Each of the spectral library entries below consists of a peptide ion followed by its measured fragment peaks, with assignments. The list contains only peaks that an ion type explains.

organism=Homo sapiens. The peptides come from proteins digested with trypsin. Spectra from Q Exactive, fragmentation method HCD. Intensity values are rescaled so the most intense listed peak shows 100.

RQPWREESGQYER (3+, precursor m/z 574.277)
Mz 102.055 Int 17 <imm E>
Mz 112.087 Int 14 <imm R-NH3>
Mz 136.076 Int 19 <imm Y>
Mz 157.108 Int 30 <y1-H2O+>
Mz 158.092 Int 14 <y1-NH3+>
Mz 175.119 Int 87 <y1+>
Mz 226.118 Int 11 <internal QP>
Mz 268.140 Int 8 <b2-NH3+>
Mz 285.167 Int 30 <b2+>
Mz 362.703 Int 12 <b5++>
Mz 467.225 Int 12 <y3+>
Mz 491.745 Int 19 <b7++>
Mz 563.772 Int 9 <b9++>
Mz 568.269 Int 8 <precursor-H2O+++>
Mz 568.600 Int 100 <precursor-NH3+++>
Mz 627.800 Int 38 <b10++>
Mz 652.303 Int 22 <y5+>
Mz 700.819 Int 9 <b11-NH3++>
Mz 707.371 Int 12 <b5-NH3+>
Mz 709.331 Int 23 <b11++>
Mz 710.322 Int 8 <y11-NH3++>
Mz 718.830 Int 68 <y11++>
Mz 739.334 Int 46 <y6+>
Mz 765.341 Int 14 <b12-NH3++>
Mz 773.854 Int 68 <b12++>
Mz 774.353 Int 71 <y12-NH3++>
Mz 782.859 Int 46 <y12++>
Mz 836.416 Int 11 <b6-NH3+>
Mz 868.377 Int 15 <y7+>
Mz 997.420 Int 25 <y8+>
Estimated probability: 99%

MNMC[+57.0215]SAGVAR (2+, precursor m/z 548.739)
Mz 104.053 Int 66 <imm M>
Mz 175.119 Int 40 <y1+>
Mz 218.096 Int 15 <a2+>
Mz 229.064 Int 18 <b2-NH3+>
Mz 246.090 Int 76 <b2+>
Mz 246.156 Int 11 <y2+>
Mz 328.197 Int 13 <y3-NH3+>
Mz 360.104 Int 7 <b3-NH3+>
Mz 377.130 Int 22 <b3+>
Mz 402.246 Int 20 <y4+>
Mz 473.282 Int 28 <y5+>
Mz 560.314 Int 82 <y6+>
Mz 720.344 Int 100 <y7+>
Mz 851.385 Int 91 <y8+>
Mz 948.410 Int 8 <y9-NH3+>
Mz 965.428 Int 36 <y9+>
Estimated probability: 99%

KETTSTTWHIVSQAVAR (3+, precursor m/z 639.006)
Mz 101.108 Int 4 <a1+>
Mz 102.055 Int 4 <imm E>
Mz 110.071 Int 55 <imm H>
Mz 159.092 Int 14 <imm W>
Mz 175.119 Int 13 <y1+>
Mz 223.155 Int 6 <internal HI-CO>
Mz 240.134 Int 15 <b2-H2O+>
Mz 241.119 Int 4 <b2-NH3+>
Mz 251.149 Int 5 <internal HI>
Mz 258.145 Int 7 <b2+>
Mz 386.202 Int 3 <internal VSQA>
Mz 416.261 Int 6 <y4+>
Mz 490.784 Int 18 <y9++>
Mz 527.749 Int 4 <b9-H2O++>
Mz 528.243 Int 8 <b9-NH3++>
Mz 536.755 Int 33 <b9++>
Mz 544.320 Int 8 <y5+>
Mz 583.824 Int 4 <y10++>
Mz 593.297 Int 8 <b10++>
Mz 631.351 Int 50 <y6+>
Mz 633.330 Int 10 <precursor-NH3+++>
Mz 634.347 Int 4 <y11++>
Mz 684.869 Int 4 <y12++>
Mz 728.387 Int 7 <y13++>
Mz 730.419 Int 100 <y7+>
Mz 749.368 Int 6 <b7+>
Mz 778.912 Int 10 <y14++>
Mz 820.427 Int 3 <y15-H2O++>
Mz 829.434 Int 33 <y15++>
Mz 843.503 Int 73 <y8+>
Mz 884.950 Int 8 <y16-H2O++>
Mz 893.956 Int 26 <y16++>
Mz 907.445 Int 4 <a8+>
Mz 917.433 Int 8 <b8-H2O+>
Mz 935.445 Int 23 <b8+>
Mz 980.562 Int 36 <y9+>
Mz 1072.502 Int 7 <b9+>
Mz 1166.641 Int 11 <y10+>
Mz 1267.684 Int 5 <y11+>
Estimated probability: 99%

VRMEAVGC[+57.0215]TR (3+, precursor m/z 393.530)
Mz 102.055 Int 4 <imm E>
Mz 104.053 Int 3 <imm M>
Mz 112.087 Int 2 <imm R-NH3>
Mz 120.081 Int 2 <b2-NH3++>
Mz 158.092 Int 3 <y1-NH3+>
Mz 175.119 Int 10 <y1+>
Mz 190.065 Int 1 <internal GC[+57.0215]-CO>
Mz 218.059 Int 3 <internal GC[+57.0215]>
Mz 218.602 Int 2 <y3++>
Mz 239.150 Int 7 <b2-NH3+>
Mz 256.177 Int 5 <b2+>
Mz 259.140 Int 6 <y2-NH3+>
Mz 276.167 Int 11 <y2+>
Mz 296.647 Int 1 <y5++>
Mz 332.126 Int 1 <internal MEA>
Mz 359.222 Int 1 <a3+>
Mz 387.217 Int 4 <b3+>
Mz 417.190 Int 2 <internal RME>
Mz 419.170 Int 2 <y3-NH3+>
Mz 436.197 Int 12 <y3+>
Mz 476.191 Int 4 <y4-NH3+>
Mz 488.227 Int 2 <internal RMEA>
Mz 488.264 Int 9 <a4+>
Mz 493.218 Int 100 <y4+>
Mz 499.233 Int 1 <b4-NH3+>
Mz 516.259 Int 47 <b4+>
Mz 540.256 Int 2 <y9++>
Mz 559.301 Int 22 <a5+>
Mz 569.286 Int 3 <b5-H2O+>
Mz 587.296 Int 67 <b5+>
Mz 592.286 Int 14 <y5+>
Mz 658.369 Int 5 <a6+>
Mz 663.322 Int 3 <y6+>
Mz 686.364 Int 2 <b6+>
Mz 743.384 Int 1 <b7+>
Estimated probability: 99%

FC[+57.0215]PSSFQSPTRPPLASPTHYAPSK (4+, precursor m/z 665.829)
Mz 110.072 Int 15 <imm H>
Mz 120.081 Int 100 <imm F>
Mz 129.102 Int 14 <y1-H2O+>
Mz 130.086 Int 6 <y1-NH3+>
Mz 136.076 Int 9 <imm Y>
Mz 147.113 Int 9 <y1+>
Mz 157.097 Int 17 <y3-H2O++>
Mz 167.081 Int 7 <internal PS-H2O>
Mz 185.092 Int 21 <internal PS>
Mz 234.145 Int 6 <y2+>
Mz 254.113 Int 15 <internal PSS-H2O>
Mz 272.124 Int 10 <internal PSS>
Mz 276.134 Int 5 <internal FQ>
Mz 280.111 Int 19 <a2+>
Mz 308.106 Int 42 <b2+>
Mz 331.197 Int 39 <y3+>
Mz 402.234 Int 16 <y4+>
Mz 450.732 Int 5 <y8++>
Mz 565.298 Int 10 <y5+>
Mz 589.052 Int 7 <y22++++>
Mz 589.305 Int 8 <y22++++ isotope>
Mz 785.068 Int 20 <y22+++>
Mz 860.462 Int 31 <y16++>
Mz 900.458 Int 9 <y8+>
Mz 903.977 Int 42 <y17++>
Mz 959.495 Int 12 <y18-NH3++>
Mz 968.006 Int 21 <y18++>
Mz 1041.540 Int 12 <y19++>
Mz 1085.057 Int 23 <y20++>
Mz 1128.573 Int 20 <y21++>
Mz 1365.720 Int 6 <y13+>
Estimated probability: 99%